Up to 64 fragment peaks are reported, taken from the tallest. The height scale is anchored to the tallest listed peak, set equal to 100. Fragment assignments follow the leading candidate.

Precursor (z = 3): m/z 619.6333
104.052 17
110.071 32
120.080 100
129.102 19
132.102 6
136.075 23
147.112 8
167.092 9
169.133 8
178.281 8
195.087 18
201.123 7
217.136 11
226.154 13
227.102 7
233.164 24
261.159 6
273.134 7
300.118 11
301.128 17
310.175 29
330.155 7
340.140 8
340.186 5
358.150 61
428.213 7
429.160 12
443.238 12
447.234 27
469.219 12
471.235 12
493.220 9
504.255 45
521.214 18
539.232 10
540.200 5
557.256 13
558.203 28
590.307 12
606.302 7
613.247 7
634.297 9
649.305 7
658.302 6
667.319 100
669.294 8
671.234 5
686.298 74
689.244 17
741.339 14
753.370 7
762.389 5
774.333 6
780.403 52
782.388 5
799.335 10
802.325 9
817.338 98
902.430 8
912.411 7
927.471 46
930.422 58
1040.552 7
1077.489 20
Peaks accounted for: y1 147.11, y2 310.18, y3 447.23, y4 504.26, y5 667.32, y6 780.40, y7 927.47, y8 1040.55, b2 226.15, b4 428.21, b5 557.26, b6 686.30, b7 817.34, b8 930.42, b9 1077.49, y1-H2O 129.10, b8-H2O 912.41, a6 658.30, a8 902.43, GH-CO internal 167.09, GH internal 195.09, LF-CO internal 233.16, LF internal 261.16, HY-CO internal 273.13, PSD internal 300.12, HY internal 301.13, YGH internal 358.15, PSDE internal 429.16, IYGH internal 471.24, YGHY internal 521.21, PSDEE internal 558.20, PSDEEM internal 689.24, M immonium 104.05, H immonium 110.07, F immonium 120.08, Y immonium 136.08
Putative peptide: KPSDEEMLFIYGHYK
Estimated probability: 99%
Mods: none
Elemental formula: C86H125N19O25S
Theoretical neutral mass: 1855.8815 Da
Mass error: -1.8 ppm
Bonds covered: 12 of 14
Protein: Acyl-CoA-binding protein (DBI, P07108)
Organism: Homo sapiens
Neutral mass: 1855.878 Da
Termini: one end was not made by the enzyme

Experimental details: Source species: Homo sapiens. Sample details: material: conditioned medium; strain: leader subpopulation. Digestion was done with trypsin. The spectra come from Thermo Orbitrap Fusion Lumos Tribrid, and fragmentation was by HCD.